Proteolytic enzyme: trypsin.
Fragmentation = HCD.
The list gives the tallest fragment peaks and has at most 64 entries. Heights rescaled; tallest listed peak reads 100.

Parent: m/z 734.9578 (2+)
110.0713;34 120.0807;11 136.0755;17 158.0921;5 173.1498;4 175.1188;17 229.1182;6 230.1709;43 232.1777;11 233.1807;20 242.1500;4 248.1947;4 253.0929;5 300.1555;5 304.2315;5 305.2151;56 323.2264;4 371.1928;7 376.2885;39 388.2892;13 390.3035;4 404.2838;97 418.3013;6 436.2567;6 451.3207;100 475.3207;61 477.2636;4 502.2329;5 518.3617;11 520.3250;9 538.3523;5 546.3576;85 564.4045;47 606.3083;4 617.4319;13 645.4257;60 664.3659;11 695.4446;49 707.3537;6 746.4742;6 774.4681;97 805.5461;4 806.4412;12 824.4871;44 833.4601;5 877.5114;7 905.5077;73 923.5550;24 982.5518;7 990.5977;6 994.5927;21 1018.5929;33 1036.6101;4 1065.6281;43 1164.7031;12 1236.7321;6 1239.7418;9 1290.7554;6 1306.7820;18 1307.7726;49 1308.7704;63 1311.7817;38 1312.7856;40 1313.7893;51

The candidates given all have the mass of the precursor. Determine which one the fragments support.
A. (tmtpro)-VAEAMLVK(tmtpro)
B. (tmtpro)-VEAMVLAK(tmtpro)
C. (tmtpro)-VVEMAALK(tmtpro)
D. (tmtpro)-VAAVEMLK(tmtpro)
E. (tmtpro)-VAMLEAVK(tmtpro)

(tmtpro)-VAAVEMLK(tmtpro) (D). Compare the matched b and y ions: 7 for A, 4 for B, 6 for C, 14 for D and 6 for E.

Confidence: 99%
Fragment ions:
451.3207,y1+
774.4681,b5+
404.2838,b1+
546.3576,b3+
905.5077,b6+
475.3207,b2+
645.4257,b4+
305.2151,intact tag
695.4446,y3+
564.4045,y2+
824.4871,y4+
1065.6281,y7+
376.2885,a1+
1018.5929,b7+
923.5550,y5+
994.5927,y6+
617.4319,a4+
518.3617,a3+
877.5114,a6+
371.1928,AAVE internal
746.4742,a5+
990.5977,a7+
229.1182,VE internal
300.1555,AVE internal
242.1500,AAV internal